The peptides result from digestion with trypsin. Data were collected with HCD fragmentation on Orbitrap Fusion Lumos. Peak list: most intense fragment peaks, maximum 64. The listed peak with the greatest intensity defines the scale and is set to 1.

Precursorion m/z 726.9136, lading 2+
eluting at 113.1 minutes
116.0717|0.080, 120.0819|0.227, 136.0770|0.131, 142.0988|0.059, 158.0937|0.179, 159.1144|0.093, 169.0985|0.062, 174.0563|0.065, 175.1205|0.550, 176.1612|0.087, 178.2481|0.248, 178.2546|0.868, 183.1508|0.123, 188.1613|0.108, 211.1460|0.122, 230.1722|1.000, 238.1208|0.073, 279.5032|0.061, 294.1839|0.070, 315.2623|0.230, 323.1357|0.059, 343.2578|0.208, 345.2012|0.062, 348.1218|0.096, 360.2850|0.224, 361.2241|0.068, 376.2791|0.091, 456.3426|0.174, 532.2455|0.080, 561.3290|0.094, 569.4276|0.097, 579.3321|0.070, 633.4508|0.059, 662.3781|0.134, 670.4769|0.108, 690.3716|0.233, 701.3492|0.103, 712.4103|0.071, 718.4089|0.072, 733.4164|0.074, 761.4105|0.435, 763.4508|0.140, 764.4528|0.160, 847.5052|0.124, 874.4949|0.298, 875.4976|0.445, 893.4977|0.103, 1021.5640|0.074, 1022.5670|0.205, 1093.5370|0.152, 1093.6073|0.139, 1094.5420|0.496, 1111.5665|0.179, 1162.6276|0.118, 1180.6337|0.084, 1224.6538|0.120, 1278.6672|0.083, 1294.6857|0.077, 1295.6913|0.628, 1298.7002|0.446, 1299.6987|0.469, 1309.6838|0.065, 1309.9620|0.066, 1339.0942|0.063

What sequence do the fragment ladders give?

Precursor: m/z 726.9136; charge: 2+; neutral mass: 1451.813 Da.

y series read C-terminus first; origin at water plus a proton (19.018):
y1 175.1205: +156.1027 = R
y3 361.2241: +186.1036 = a gap (could be S + V, in either order)
y5 579.3321: +218.1080 = a gap (could be A + F, in either order)
y7 763.4508: +184.1187 = a gap (could be A + L/I, in either order)
Last y ion to whole peptide (MH+): 689.37 = an unread stretch

Reading from the N-terminal end, the b series starts at a proton (1.007):
b1 343.2578: +342.2505 = L/I with the terminal +229.16
b? 561.3290: +218.0712 = a gap (could be A + M(+15.99), or M + S, in either order)
b? 690.3716: +129.0426 = E
b? 761.4105: +71.0389 = A
b? 874.4949: +113.0844 = L/I
b? 1021.5640: +147.0691 = F

Between the cleavages of b 1021.5640 and y 361.2241, by the precursor mass: 71.04 = A

Putting the steps together: (+229.16)-L<gap 218.0712>EALFA<gap 186.1036>R. This is not a full sequence. L = Leu or Ile.

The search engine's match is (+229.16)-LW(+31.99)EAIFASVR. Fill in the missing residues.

Gap 218.0712 -> W(+31.99) (218.069)
Gap 186.1036 -> SV (186.100)
The whole peptide comes to 1451.798 Da, against 1451.813 measured.

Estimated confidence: 90%
Matched peaks:
120.0819,immonium F
158.0937,y1-17
175.1205,y1
230.1722,cleaved tag
315.2623,a1
343.2578,b1
361.2241,y3
532.2455,int. W(+31.99)EAI
561.3290,b2
579.3321,y5
662.3781,a3
690.3716,b3
733.4164,a4
761.4105,b4
763.4508,y7
874.4949,b5
1021.5640,b6
1093.5370,y9-17